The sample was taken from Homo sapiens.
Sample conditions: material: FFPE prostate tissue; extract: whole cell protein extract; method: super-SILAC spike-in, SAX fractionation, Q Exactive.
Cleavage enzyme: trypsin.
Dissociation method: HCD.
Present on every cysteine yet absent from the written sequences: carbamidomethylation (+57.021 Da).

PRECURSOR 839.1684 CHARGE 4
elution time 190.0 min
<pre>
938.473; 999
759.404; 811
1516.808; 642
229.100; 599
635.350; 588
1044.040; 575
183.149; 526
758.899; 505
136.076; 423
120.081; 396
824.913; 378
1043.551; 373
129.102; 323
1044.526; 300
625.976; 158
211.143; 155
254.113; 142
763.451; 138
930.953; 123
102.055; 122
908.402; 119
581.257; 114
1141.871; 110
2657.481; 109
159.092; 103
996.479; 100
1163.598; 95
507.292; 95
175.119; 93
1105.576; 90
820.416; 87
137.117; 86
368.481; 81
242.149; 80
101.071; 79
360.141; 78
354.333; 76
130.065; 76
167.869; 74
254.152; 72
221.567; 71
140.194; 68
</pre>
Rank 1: N[Deamidated]DKSYWLSTTAPLPMMPVAEDEIKPYISR (strong)
Mods: deamidation on N1; Chemical formula: C151H233N35O47S2; Theoretical neutral mass: 3352.6360 Da; Mass error: +2.5 ppm; Bonds covered: 7 of 28; Protein: Collagen alpha-2(IV) chain (COL4A2, P08572); Location: 1561-1589; Protein's organism: Homo sapiens; Neutral mass: 3352.644 Da
Explained peaks: Imm-E = 102.055, Imm-Y = 136.076, Imm-W = 159.092, y1 = 175.119, internal PL-CO = 183.149, internal PL = 211.143, internal PM = 229.100, internal PMM = 360.141, y16^3 = 625.976, y5 = 635.350, y13^2 = 758.899, y13^2 13C = 759.404, y6 = 763.451, b7 = 908.402, y16^2 = 938.473, y18^2 = 1043.551, y13 = 1516.808